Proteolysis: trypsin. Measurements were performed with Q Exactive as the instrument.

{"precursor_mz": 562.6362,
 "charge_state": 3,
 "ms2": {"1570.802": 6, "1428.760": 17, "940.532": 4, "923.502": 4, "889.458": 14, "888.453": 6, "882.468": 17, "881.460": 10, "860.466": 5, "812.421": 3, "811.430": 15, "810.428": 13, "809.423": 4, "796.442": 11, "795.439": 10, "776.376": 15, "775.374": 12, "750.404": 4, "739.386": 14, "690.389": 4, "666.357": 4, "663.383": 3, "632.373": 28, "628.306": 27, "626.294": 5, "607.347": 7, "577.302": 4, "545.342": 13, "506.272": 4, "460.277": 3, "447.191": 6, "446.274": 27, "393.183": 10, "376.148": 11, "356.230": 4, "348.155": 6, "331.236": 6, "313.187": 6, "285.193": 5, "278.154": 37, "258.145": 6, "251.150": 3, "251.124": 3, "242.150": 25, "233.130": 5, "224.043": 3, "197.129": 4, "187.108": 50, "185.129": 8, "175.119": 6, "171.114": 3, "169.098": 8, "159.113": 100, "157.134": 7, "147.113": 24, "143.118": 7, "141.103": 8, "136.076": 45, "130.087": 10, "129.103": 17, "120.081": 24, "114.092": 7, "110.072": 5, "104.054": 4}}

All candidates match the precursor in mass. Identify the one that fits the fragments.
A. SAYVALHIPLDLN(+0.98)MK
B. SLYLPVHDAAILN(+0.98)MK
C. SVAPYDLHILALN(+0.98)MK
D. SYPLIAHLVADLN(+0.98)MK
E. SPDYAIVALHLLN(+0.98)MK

C (SVAPYDLHILALN(+0.98)MK).

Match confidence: very strong
Fragment annotation: 159.113 -> a2+; 187.108 -> b2+; 136.076 -> imm. Y; 278.154 -> y2+; 147.113 -> y1+; 1428.760 -> y12+; 129.103 -> y1-H2O+; 376.148 -> internal-PYD; 393.183 -> y3+; 130.087 -> y1-NH3+; 185.129 -> internal-LA; 169.098 -> b2-H2O+; 157.134 -> internal-LA-CO; 143.118 -> internal-VA-CO; 258.145 -> b3+; 447.191 -> internal-APYD; 110.072 -> imm. H; 626.294 -> internal-PYDLH; 104.054 -> imm. M; 690.389 -> y6+; 666.357 -> y11++; 923.502 -> y8-NH3+; 577.302 -> y5+; 750.404 -> y13++; 940.532 -> y8+; 251.150 -> internal-LH; 171.114 -> internal-VA